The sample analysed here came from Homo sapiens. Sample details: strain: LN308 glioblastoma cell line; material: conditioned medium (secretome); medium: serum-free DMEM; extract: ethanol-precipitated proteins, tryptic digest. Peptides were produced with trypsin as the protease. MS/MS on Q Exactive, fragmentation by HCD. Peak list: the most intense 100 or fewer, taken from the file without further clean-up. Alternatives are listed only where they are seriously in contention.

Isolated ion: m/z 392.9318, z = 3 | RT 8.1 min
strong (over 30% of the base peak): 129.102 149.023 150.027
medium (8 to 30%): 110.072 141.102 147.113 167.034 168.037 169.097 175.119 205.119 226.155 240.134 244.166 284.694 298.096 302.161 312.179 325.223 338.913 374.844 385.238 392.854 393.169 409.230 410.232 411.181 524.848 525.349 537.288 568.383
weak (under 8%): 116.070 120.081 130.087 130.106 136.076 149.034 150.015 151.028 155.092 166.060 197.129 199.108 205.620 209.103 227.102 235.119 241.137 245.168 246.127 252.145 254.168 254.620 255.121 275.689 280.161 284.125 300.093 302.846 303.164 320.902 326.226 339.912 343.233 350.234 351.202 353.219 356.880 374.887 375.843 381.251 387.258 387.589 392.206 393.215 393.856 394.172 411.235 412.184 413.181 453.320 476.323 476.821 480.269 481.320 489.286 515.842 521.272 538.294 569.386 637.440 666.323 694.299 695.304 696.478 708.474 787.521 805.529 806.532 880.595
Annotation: 147.113 = y1 +K, 244.166 = y2 +P, 343.233 = y3 +V, 568.383 = y5 +PK, 284.694 = y5^2, 696.478 = y6 +K, 880.595 = y8 +AL, 476.323 = y9^2 +A, 524.848 = y10^2 +P, 350.234 = y10^3, 226.155 = b2 +KP, 481.320 = b5 +AAL, 515.842 = b10^2, 129.102 = y1-H2O, 130.087 = y1-NH3, 325.223 = y3-H2O, 453.320 = y4-H2O, 280.161 = b3-NH3, 351.202 = b4-NH3, 387.258 = precursor-NH3^3, 130.106 = y1-H2O 13C, 245.168 = y2 13C, 326.226 = y3-H2O 13C, 476.821 = y9^2 13C, 525.349 = y10^2 13C, 569.386 = y5 13C
Sequence: KPAALKPKVPK [0.99]
Elemental formula: C56H101N15O12 | Calculated mass: 1175.7754 Da | Precursor error: -1.6 ppm | Bonds covered: 8 of 10 | Protein's organism: Homo sapiens | Observed mass: 1175.774 Da | Residues whose order the peaks leave open: A4-L5, P7-K8
Apparently also in the isolation window: HC(+57.02)LPEGAPHR, 3+, precursor 391.86. Ions: 175.119 = y1, 298.096 = b2, 312.179 = y2, 409.230 = y3, 411.181 = b3, 480.269 = y4, 537.288 = y5, 694.299 = b6